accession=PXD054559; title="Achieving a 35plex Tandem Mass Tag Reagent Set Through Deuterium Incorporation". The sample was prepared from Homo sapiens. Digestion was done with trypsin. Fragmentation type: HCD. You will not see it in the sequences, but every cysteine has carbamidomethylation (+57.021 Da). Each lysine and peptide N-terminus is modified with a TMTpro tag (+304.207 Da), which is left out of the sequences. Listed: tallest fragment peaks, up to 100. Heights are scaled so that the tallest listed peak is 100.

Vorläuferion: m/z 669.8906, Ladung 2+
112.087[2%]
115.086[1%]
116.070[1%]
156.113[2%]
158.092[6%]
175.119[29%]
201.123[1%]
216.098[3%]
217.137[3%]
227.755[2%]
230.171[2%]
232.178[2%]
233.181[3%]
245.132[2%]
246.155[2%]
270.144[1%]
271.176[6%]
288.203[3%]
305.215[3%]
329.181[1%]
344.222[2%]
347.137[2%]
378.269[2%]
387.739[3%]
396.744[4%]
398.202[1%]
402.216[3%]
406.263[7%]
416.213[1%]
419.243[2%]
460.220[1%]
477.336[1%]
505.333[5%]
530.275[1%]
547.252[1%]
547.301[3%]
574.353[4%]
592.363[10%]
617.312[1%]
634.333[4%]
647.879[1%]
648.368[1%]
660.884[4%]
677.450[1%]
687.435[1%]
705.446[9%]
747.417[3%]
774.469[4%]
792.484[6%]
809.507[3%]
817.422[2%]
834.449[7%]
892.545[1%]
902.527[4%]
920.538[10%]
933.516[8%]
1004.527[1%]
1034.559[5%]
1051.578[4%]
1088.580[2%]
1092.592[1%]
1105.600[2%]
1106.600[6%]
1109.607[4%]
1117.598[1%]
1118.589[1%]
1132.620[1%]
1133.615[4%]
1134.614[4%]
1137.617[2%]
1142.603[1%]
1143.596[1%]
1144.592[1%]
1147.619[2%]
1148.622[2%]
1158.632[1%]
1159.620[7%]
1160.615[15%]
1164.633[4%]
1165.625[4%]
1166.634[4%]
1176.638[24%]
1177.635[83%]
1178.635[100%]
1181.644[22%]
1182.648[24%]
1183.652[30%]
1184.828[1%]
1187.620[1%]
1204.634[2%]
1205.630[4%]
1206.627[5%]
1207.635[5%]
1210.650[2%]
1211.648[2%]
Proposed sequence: TVSLSQMLR [0.99]
Mods: only the fixed ones | Formula: C51[13C]7H104N14[15N]2O17S | Calculated mass: 1337.7662 Da | Cleavages seen: 8 of 8 | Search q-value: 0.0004 | From protein: Protein NOXP20 (FAM114A1, Q8IWE2) | Location: 259-267 | Protein's organism: Homo sapiens | Precursor neutral mass: 1337.767 Da | Residues the ladder does not order: none
Ion assignments:
112.087: imm. R-17
158.092: y1-17
175.119: y1
271.176: y2-17
288.203: y2
305.215: cleaved tag
329.181: internal LSQ
347.137: internal SQM
378.269: a1
402.216: y3-17
406.263: b1
416.213: internal SLSQ
419.243: y3
460.220: internal LSQM
477.336: a2
505.333: b2
530.275: y4-17
547.301: y4
574.353: b3-18
592.363: b3
617.312: y5-17
634.333: y5
660.884: precursor-18^2
677.450: a4
687.435: b4-18
705.446: b4
747.417: y6
774.469: b5-18
792.484: b5
817.422: y7-17
834.449: y7
892.545: a6
902.527: b6-18
920.538: b6
933.516: y8
1034.559: b7-17
1051.578: b7